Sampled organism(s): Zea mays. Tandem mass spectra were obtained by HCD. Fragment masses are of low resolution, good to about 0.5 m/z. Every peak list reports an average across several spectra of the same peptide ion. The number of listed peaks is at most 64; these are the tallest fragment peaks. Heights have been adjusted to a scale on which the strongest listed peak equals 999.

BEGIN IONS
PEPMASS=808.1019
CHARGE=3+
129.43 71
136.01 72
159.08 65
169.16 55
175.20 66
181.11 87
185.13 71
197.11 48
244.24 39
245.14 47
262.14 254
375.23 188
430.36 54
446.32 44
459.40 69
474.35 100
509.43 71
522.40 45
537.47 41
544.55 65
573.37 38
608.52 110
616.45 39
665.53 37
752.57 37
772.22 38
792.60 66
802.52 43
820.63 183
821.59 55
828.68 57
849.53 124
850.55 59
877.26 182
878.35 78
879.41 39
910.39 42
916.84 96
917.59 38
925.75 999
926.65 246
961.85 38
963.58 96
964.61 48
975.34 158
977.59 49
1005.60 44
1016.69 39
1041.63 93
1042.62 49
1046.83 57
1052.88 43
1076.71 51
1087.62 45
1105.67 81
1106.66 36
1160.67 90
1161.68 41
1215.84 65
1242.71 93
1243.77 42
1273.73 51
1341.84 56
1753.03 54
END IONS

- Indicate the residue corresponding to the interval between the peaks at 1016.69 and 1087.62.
  The separation is 70.93, consistent with alanine (A) at residue mass 71.04.

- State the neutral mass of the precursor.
  By the relation M = (m/z − 1.00728) × 3, M is 2421.284 Da.

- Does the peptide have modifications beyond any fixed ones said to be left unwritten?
  Negative.

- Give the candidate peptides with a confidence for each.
  RPLGIPSVPVAAGMINPSDFQQK (prob. 99%)

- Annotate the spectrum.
  752.57: y6
849.53: y7 +P
963.58: y8 +N
1076.71: y9 +I
537.47: b5
820.63: b8 +PSV
459.40: b9++ +P
1016.69: b10 +V
1087.62: b11 +A
544.55: b11++
1215.84: b13 +AG
608.52: b13++
616.45: b6-H2O
792.60: a8
821.59: b8 iso1
850.55: y7 iso1
964.61: y8 iso1

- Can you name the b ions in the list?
  b5, b8, b9, b10, b11 and b13.

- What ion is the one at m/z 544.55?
  For m/z 544.55, the assignment is b11++: the first 11 residues (RPLGIPSVPVA), charge 2+.